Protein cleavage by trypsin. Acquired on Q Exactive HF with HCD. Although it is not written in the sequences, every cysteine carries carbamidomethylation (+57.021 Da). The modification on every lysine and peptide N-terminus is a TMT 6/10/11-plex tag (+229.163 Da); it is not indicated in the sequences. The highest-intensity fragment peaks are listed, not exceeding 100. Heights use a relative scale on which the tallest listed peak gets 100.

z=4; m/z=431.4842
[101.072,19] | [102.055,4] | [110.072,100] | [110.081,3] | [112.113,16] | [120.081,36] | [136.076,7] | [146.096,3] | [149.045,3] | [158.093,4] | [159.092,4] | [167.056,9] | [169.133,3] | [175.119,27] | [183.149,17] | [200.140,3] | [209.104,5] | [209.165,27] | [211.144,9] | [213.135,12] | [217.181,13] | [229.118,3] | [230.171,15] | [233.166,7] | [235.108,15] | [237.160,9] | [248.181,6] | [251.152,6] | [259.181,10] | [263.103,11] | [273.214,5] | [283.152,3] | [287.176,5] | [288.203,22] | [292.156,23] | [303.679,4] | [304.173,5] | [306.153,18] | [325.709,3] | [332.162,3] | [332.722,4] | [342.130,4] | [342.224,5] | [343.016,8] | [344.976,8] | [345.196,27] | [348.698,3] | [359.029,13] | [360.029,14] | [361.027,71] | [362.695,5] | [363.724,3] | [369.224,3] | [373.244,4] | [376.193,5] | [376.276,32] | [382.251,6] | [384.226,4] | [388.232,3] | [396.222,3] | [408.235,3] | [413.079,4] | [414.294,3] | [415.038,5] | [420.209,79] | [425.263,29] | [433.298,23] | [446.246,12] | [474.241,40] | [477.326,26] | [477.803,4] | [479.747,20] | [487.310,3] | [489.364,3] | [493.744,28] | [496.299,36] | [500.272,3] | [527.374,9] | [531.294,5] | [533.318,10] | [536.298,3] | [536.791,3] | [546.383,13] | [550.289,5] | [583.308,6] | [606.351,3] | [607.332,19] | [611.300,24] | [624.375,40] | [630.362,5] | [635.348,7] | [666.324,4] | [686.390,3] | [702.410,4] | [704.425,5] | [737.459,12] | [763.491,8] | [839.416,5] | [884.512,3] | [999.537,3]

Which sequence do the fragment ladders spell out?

Precursor m/z 431.4842 at 4+ works out to 1721.908 Da neutral mass.

Here is the y series, read from the C-terminus and starting from water plus a proton (19.018):
y1 175.119: +156.101 = R
y2 288.203: +113.084 = L/I
y3 425.263: +137.060 = H
y4 496.299: +71.036 = A
y ion 884.512: +388.213 = a gap (residues unknown)
y ion 999.537: +115.025 = D
Between the last y ion and the whole peptide (MH+): 723.38 = a gap (residues unknown)

The b ions, taken from the N-terminus, build up from a proton (1.007):
b1 345.196: +344.189 = D with the terminal +229.16
b2 474.241: +129.045 = E
b3 611.300: +137.059 = H
b5 839.416: +228.116 = perhaps D + L/I, or E + V (order unknown)

Across the two ladders, b 611.300 to the complement of y 999.537: 113.09 = L/I

What the steps support is DEHLD[gap 388.213]AHLR; they leave the rest open. Each L may be isoleucine.

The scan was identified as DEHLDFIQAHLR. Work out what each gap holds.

388.213: FIQ, 388.211 by calculation
Total: 1721.905 Da calculated, 1721.908 Da from the precursor.

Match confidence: almost certain
Peak identities: imm. H (110.07); b5++ (420.21); b2+ (474.24); imm. F (120.08); y4+ (496.30); y3+ (425.26); b6++ (493.74); y1+ (175.12); b1+ (345.20); b3+ (611.30); y2+ (288.20); imm. Q (101.07); y5-NH3+ (607.33); b3++ (306.15); whole tag (230.17); internal DF-CO (235.11); y3++ (213.14); a2+ (446.25); internal DF (263.10); a3+ (583.31); internal HL (251.15); b4++ (362.70); b5+ (839.42); b7++ (550.29); y5-NH3++ (304.17); internal AH (209.10); imm. E (102.06); y1-NH3+ (158.09); y3-NH3+ (408.24); internal LD (229.12); y8++ (500.27); y7+ (884.51); y8+ (999.54); y6++ (369.22)